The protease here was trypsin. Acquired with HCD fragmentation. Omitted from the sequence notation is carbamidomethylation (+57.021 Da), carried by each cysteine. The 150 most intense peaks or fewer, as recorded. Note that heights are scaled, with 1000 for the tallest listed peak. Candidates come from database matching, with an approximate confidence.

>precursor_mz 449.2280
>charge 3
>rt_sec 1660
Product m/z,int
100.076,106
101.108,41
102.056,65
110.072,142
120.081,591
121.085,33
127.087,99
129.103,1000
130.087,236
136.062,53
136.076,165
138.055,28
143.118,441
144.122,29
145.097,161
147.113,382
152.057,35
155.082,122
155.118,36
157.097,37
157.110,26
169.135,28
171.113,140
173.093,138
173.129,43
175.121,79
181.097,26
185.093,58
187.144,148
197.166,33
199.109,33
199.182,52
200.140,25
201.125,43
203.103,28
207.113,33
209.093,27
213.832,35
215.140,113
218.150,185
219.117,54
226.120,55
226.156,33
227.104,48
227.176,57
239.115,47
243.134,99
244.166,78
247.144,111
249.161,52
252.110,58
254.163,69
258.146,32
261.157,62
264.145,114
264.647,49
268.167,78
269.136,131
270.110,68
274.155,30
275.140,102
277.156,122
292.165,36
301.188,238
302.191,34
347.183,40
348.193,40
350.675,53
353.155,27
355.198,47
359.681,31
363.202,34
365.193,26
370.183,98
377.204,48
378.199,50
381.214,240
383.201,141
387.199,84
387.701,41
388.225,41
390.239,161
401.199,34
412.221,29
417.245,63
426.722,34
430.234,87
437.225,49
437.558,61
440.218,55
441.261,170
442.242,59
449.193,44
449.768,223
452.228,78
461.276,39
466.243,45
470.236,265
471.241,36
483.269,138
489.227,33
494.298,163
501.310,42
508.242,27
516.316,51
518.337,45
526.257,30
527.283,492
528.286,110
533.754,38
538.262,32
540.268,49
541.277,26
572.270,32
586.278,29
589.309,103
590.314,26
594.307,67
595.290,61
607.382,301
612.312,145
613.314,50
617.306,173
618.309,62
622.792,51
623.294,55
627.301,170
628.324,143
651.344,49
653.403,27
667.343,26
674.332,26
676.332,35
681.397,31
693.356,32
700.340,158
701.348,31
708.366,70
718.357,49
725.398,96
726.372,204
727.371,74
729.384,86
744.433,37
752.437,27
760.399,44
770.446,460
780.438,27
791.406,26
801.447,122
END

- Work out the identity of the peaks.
  imm. K at 101.108, imm. E at 102.056, imm. F at 120.081, imm. F+i at 121.085, y1-H2O at 129.103, y1-NH3 at 130.087, y1 at 147.113, y2-H2O at 226.156, y2 at 244.166, b2 at 254.163, y5²⁺ at 264.145, y5²⁺+i at 264.647, y3 at 301.188, y3+i at 302.191, b6-H2O²⁺ at 350.675, b6²⁺ at 359.681, y7²⁺ at 365.193, b3 at 383.201, b7-H2O²⁺ at 401.199, y4-H2O at 412.221, y4 at 430.234, a4 at 442.242, b4-H2O at 452.228, b4 at 470.236, b4+i at 471.241, y5 at 527.283, y5+i at 528.286, y11-H2O²⁺ at 586.278, a5 at 589.309, a5+i at 590.314, y11²⁺ at 595.290, b5 at 617.306, b5+i at 618.309, y6 at 628.324, b6-H2O at 700.340, b6-H2O+i at 701.348, b6 at 718.357, y7 at 729.384

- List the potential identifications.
  #1 RPESFTTPEGPK	almost certain

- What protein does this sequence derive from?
  Histone RNA hairpin-binding protein (SLBP, Q14493), residues 56 to 67.

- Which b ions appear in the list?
  b2, b3, b4, b5 and b6.

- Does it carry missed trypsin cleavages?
  No missed sites.